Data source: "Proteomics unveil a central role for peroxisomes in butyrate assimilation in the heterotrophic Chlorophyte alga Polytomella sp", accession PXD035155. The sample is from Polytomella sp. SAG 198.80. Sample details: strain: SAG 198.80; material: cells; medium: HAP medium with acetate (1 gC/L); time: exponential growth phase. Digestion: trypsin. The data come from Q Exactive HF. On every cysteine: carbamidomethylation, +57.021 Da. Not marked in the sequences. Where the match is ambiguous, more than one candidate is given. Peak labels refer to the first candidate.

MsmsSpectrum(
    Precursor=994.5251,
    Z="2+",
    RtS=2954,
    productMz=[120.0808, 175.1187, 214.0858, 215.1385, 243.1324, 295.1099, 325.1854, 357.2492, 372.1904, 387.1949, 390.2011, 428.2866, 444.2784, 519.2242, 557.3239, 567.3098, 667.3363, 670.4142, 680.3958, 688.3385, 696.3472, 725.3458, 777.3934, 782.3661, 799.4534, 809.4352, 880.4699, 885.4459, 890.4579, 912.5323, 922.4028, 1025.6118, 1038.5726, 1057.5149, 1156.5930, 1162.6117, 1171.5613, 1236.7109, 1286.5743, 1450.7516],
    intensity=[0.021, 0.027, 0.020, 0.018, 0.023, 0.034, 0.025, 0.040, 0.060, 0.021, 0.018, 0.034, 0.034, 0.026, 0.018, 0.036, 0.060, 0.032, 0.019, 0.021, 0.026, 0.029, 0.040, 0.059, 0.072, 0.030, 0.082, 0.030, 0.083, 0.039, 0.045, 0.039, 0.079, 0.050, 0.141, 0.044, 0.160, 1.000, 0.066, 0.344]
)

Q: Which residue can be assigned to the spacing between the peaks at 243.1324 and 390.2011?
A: Difference 147.0687, in line with phenylalanine (F) (residue mass 147.0684).

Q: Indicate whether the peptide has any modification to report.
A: Reportable modification: yes; oxidation on M4.

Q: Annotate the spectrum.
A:
357.2492 → y(3)
428.2866 → y(4)
557.3239 → y(5)
670.4142 → y(6)
799.4534 → y(7)
912.5323 → y(8)
1025.6118 → y(9)
1236.7109 → y(11)
243.1324 → b(2)
390.2011 → b(3)
372.1904 → b(3)-H2O
519.2242 → b(4)-H2O
1171.5613 → b(10)-H2O
215.1385 → a(2)
295.1099 → int. FM(+15.99)
325.1854 → int. PNL
567.3098 → int. PNLLE
680.3958 → int. PNLLEL
120.0808 → Imm-F

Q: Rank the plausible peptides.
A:
1. EIFM(+15.99)SQPNLLELEAPIK (secure, 99%)

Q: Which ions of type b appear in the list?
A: b2 and b3.

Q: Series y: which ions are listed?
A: y3, y4, y5, y6, y7, y8, y9 and y11.

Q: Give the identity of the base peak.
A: The identity of the m/z 1236.7109 peak is y(11): the last 11 residues (PNLLELEAPIK), charge 1+.